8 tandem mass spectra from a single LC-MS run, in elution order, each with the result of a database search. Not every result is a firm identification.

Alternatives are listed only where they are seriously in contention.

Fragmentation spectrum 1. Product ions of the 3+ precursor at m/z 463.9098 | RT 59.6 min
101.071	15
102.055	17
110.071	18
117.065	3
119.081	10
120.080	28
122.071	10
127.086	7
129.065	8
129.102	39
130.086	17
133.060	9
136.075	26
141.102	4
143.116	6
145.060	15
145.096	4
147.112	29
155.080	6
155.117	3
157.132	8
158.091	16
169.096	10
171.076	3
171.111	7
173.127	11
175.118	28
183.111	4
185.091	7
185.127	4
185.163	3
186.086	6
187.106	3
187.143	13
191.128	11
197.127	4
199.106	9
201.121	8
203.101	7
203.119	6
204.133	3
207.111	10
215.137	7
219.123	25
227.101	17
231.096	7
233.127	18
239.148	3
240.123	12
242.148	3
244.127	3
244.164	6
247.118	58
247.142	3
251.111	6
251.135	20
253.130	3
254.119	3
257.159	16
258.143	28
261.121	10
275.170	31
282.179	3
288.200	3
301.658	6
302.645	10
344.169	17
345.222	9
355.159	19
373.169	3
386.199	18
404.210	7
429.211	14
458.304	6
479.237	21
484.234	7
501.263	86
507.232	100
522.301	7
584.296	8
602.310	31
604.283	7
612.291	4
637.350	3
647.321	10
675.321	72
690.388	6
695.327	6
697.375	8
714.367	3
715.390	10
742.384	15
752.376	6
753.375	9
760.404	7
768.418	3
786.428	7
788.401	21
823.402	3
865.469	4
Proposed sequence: IEGSKSLAQS[Formyl]WR (very weak, 30%)
Identified fragments: {"675.321": "y5", "602.310": "b6", "175.118": "y1", "258.143": "b5(2+)", "788.401": "y6", "386.199": "y6-NH3(2+)", "344.169": "y2-NH3", "102.055": "imm E", "158.091": "y1-NH3", "101.071": "imm Q", "429.211": "y7-H2O(2+)", "302.645": "y4(2+)", "715.390": "b7", "697.375": "b7-H2O", "584.296": "b6-H2O", "215.137": "a2", "604.283": "y4", "786.428": "b8", "301.658": "b6(2+)", "768.418": "b8-H2O"}

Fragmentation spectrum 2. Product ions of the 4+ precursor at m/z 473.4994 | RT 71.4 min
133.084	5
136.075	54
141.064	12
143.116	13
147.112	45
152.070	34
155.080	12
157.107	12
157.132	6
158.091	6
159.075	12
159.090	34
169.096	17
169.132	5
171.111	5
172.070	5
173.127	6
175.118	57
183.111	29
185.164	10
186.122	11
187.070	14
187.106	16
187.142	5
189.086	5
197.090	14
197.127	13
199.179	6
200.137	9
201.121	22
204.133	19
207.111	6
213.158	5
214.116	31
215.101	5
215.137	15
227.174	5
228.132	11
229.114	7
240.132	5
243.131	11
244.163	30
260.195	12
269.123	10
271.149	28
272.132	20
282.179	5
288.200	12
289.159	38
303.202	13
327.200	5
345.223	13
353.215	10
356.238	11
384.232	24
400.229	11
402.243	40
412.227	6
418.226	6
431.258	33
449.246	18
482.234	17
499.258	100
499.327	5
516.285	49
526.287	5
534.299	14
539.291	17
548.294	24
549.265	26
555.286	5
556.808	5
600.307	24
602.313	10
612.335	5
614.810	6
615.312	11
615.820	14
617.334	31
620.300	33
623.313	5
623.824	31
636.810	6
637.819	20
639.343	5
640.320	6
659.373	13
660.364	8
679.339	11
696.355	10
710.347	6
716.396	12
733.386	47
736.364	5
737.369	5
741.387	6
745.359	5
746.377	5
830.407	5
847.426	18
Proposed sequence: RNLDIERP[Oxidation]TYTNLNR (weak, 55%)
Identified fragments: {"499.258": "b4", "175.118": "y1", "136.075": "imm Y", "516.285": "y4", "402.243": "y3", "289.159": "y2", "617.334": "y5", "271.149": "b2", "384.232": "b3", "600.307": "y5-NH3", "272.132": "y2-NH3", "637.819": "b10(2+)", "449.246": "b7(2+)", "482.234": "b4-NH3", "157.107": "y1-H2O", "679.339": "b11-H2O(2+)", "356.238": "a3", "158.091": "y1-NH3", "741.387": "b6", "640.320": "y10(2+)", "736.364": "b12-H2O(2+)"}

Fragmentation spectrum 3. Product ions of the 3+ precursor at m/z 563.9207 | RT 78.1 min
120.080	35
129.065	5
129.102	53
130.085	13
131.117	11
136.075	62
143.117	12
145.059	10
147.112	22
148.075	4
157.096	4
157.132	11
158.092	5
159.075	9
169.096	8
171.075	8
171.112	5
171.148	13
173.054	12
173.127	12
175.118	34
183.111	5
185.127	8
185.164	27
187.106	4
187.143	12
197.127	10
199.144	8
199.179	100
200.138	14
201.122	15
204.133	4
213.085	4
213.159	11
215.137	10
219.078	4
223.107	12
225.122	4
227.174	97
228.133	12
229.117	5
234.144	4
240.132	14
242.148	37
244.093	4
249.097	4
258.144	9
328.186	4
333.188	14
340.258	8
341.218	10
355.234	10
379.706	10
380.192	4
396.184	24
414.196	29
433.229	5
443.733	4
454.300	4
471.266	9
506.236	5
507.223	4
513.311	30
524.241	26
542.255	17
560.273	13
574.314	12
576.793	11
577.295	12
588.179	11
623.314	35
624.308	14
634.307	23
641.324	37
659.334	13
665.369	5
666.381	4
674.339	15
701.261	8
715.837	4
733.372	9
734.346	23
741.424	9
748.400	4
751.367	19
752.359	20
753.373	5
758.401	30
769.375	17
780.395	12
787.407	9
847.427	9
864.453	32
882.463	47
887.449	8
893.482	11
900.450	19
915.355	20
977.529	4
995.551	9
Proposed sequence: DGSYDMQIDNK[Methyl]SFR (moderate, 70%)
Identified fragments: {"136.075": "imm Y", "120.080": "imm F", "175.118": "y1", "634.307": "y10(2+)", "333.188": "y5(2+)", "780.395": "y6", "577.295": "y9(2+) iso1", "173.054": "b2", "893.482": "y7", "576.793": "y9(2+)", "145.059": "a2", "158.092": "y1-NH3", "665.369": "y5", "715.837": "y11(2+)"}

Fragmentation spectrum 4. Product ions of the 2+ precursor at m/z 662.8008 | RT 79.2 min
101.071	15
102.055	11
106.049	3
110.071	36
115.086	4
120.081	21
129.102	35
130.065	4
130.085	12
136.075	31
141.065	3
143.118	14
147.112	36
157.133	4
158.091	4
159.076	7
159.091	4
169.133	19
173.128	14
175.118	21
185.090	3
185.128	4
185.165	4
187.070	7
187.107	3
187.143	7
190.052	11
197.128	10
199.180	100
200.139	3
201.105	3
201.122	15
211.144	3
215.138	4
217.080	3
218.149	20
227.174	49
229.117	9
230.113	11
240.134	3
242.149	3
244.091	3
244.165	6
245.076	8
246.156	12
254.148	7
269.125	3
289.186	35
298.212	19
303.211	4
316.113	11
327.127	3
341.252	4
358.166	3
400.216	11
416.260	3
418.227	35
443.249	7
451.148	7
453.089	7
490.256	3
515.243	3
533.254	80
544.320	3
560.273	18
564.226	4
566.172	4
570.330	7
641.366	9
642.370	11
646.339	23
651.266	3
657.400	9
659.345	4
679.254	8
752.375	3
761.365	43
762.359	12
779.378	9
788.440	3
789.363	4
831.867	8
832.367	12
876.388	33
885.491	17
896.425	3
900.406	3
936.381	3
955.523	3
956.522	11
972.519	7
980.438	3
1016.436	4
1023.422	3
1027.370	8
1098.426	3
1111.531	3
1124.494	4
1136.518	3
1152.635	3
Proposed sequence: ILAC[Trioxidation]DDLDEAAK (strong, 90%)
Identified fragments: {"199.180": "a2", "533.254": "y5", "227.174": "b2", "761.365": "y7", "147.112": "y1", "129.102": "y1-H2O", "289.186": "y3", "418.227": "y4", "876.388": "y8", "646.339": "y6", "218.149": "y2", "298.212": "b3", "201.122": "y2-NH3", "130.085": "y1-NH3", "316.113": "internal DEA", "400.216": "y4-H2O", "102.055": "imm E", "229.117": "internal DL", "245.076": "internal DE", "679.254": "b6", "451.148": "internal LAC[Trioxidation]D", "453.089": "internal AC[Trioxidation]DD", "564.226": "b5", "185.128": "internal LA", "157.133": "internal LA-CO", "200.139": "y2-H2O", "217.080": "internal DE-CO", "515.243": "y5-H2O", "651.266": "a6", "1098.426": "y10"}

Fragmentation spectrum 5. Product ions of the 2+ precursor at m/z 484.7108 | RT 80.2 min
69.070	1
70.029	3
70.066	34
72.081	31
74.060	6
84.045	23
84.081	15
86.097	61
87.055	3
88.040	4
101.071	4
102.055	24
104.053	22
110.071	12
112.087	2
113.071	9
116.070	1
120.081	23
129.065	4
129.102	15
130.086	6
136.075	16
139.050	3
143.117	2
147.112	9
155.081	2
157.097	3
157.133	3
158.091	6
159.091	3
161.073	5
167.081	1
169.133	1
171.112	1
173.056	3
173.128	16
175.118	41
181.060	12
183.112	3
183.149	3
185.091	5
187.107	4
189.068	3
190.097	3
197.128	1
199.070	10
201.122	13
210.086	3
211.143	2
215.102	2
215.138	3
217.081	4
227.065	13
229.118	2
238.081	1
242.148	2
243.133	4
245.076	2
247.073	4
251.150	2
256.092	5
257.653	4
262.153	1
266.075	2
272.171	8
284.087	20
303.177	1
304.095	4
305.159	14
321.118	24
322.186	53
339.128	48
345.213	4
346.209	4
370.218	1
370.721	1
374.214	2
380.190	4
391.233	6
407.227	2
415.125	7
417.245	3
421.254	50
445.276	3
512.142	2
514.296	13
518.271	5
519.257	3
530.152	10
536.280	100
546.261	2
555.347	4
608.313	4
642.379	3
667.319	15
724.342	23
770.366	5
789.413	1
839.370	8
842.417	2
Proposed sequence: EN[Deamidated]GMDVFR (very strong, 99%)
Identified fragments: {"536.280": "y4", "322.186": "y2", "421.254": "y3", "175.118": "y1", "72.081": "imm V", "102.055": "a1", "84.045": "imm E-H2O", "724.342": "y6", "120.081": "imm F", "104.053": "imm M", "284.087": "b3-H2O", "667.319": "y5", "305.159": "y2-NH3", "227.065": "b2-H2O", "530.152": "b5-H2O", "839.370": "y7", "415.125": "b4-H2O", "158.091": "y1-NH3", "518.271": "y4-H2O", "161.073": "internal GM-CO", "88.040": "imm D", "247.073": "internal MD", "304.095": "internal N[Deamidated]GM", "217.081": "a2", "187.107": "internal DV-CO", "189.068": "internal GM", "519.257": "y4-NH3", "173.056": "internal N[Deamidated]G", "215.102": "internal DV", "112.087": "imm R-NH3", "245.076": "b2"}

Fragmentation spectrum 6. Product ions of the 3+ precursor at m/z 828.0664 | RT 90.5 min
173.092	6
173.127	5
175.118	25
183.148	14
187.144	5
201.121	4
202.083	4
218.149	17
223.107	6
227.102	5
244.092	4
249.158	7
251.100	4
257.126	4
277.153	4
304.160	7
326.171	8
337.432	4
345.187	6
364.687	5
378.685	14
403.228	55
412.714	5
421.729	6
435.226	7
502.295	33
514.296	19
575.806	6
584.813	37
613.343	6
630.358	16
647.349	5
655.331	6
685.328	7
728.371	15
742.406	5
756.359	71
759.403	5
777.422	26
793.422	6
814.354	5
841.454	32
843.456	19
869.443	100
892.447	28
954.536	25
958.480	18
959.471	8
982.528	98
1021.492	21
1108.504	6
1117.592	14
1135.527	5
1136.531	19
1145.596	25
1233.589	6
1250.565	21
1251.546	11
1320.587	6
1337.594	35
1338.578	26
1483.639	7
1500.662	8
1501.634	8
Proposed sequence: TSRPENAIIYSNN[Deamidated]EDFQVGQAK (weak, 60%) or TSRPENAIIYSN[Deamidated]NEDFQVGQAK (weak, 40%)
The doubt is over which residue is modified.
Identified fragments (best match): {"869.443": "b8", "982.528": "b9", "756.359": "b7", "403.228": "y4", "1337.594": "y12", "502.295": "y5", "841.454": "a8", "892.447": "y8", "777.422": "y7", "954.536": "a9", "1145.596": "b10", "1021.492": "y9", "1250.565": "y11", "1136.531": "y10", "218.149": "y2", "630.358": "y6", "728.371": "a7", "378.685": "b7(2+)", "1117.592": "a10", "1500.662": "y13", "249.158": "internal IY-CO", "685.328": "b6", "435.226": "b8(2+)", "1483.639": "y13-NH3", "345.187": "b3", "223.107": "internal YS-CO", "1320.587": "y12-NH3", "227.102": "internal PE", "201.121": "y2-NH3", "202.083": "internal SN", "251.100": "internal YS", "244.092": "internal EN", "277.153": "internal IY"}

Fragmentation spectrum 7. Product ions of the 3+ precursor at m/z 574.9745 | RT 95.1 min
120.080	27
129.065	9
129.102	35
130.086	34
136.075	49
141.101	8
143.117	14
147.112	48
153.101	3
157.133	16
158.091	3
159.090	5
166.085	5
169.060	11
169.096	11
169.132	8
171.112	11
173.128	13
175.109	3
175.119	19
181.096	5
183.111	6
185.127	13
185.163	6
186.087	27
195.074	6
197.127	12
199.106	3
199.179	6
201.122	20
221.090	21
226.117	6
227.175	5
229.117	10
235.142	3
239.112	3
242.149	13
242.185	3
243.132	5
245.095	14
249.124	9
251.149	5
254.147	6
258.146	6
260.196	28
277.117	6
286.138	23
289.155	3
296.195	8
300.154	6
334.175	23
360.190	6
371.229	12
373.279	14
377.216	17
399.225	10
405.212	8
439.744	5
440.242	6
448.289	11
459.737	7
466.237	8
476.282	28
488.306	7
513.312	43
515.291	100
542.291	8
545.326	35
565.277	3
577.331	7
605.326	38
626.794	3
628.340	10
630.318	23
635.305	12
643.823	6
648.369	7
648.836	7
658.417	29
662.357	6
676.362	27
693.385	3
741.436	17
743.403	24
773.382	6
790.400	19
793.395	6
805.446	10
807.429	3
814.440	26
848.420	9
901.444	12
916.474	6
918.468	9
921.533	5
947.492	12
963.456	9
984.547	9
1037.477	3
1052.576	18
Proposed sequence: K[Methyl]AYVEANQM[Oxidation]LGDLIK (strong, 90%)
Identified fragments: {"136.075": "imm Y", "147.112": "y1", "605.326": "b5", "129.102": "y1-H2O", "545.326": "y5", "130.086": "y1-NH3", "476.282": "b4", "260.196": "y2", "676.362": "b6", "334.175": "internal AYV", "286.138": "internal LGD", "790.400": "b7", "377.216": "b3", "373.279": "y3", "197.127": "b2-NH3", "901.444": "b8-NH3", "448.289": "a4", "805.446": "y7", "918.468": "b8", "648.369": "a6", "577.331": "a5", "488.306": "y4", "459.737": "b8(2+)", "360.190": "b3-NH3", "916.474": "y8-NH3", "300.154": "internal VEA", "773.382": "b7-NH3", "242.185": "y2-H2O"}

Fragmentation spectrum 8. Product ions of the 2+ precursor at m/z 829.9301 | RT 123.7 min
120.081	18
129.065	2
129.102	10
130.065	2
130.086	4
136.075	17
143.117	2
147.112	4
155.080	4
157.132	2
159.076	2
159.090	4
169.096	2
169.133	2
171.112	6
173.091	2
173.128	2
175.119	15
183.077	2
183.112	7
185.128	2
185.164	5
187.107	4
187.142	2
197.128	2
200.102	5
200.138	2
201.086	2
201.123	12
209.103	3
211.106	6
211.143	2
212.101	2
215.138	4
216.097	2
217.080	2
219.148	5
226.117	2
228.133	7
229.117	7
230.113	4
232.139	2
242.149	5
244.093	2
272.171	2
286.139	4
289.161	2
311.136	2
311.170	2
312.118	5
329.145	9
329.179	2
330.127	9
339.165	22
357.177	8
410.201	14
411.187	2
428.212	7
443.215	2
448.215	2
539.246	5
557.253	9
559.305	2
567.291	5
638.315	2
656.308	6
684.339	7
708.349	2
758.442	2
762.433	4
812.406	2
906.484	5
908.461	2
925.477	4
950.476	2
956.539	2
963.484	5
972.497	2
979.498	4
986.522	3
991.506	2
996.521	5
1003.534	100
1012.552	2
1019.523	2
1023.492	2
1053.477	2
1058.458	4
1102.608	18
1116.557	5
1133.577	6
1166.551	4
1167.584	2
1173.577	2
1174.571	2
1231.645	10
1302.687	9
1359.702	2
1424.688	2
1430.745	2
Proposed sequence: Q[Deamidated]VQAEVPGSPIFVMR (very strong, 99%)
Identified fragments: {"1003.534": "y9", "339.165": "b3-H2O", "120.081": "imm F", "1102.608": "y10", "175.119": "y1", "410.201": "b4-H2O", "201.123": "a2", "1231.645": "y11", "557.253": "b5", "1302.687": "y12", "329.145": "internal QAE", "357.177": "b3", "428.212": "b4", "229.117": "b2", "228.133": "internal VQ", "211.106": "b2-H2O", "200.102": "internal QA", "539.246": "b5-H2O", "906.484": "y8", "762.433": "y6", "155.080": "internal PG", "986.522": "y9-NH3", "200.138": "internal VQ-CO", "1430.745": "y13", "329.179": "a3", "201.086": "internal AE", "197.128": "internal VP", "169.133": "internal VP-CO", "411.187": "b4-NH3", "311.136": "internal QAE-H2O", "173.091": "internal AE-CO", "638.315": "b6-H2O", "183.077": "internal AE-H2O", "211.143": "internal PI"}

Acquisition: Material from Mus musculus was analysed. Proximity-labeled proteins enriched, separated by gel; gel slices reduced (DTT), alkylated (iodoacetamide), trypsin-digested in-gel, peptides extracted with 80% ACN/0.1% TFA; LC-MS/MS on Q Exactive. Enzyme: trypsin. Spectra were acquired by HCD fragmentation; the instrument was Q Exactive.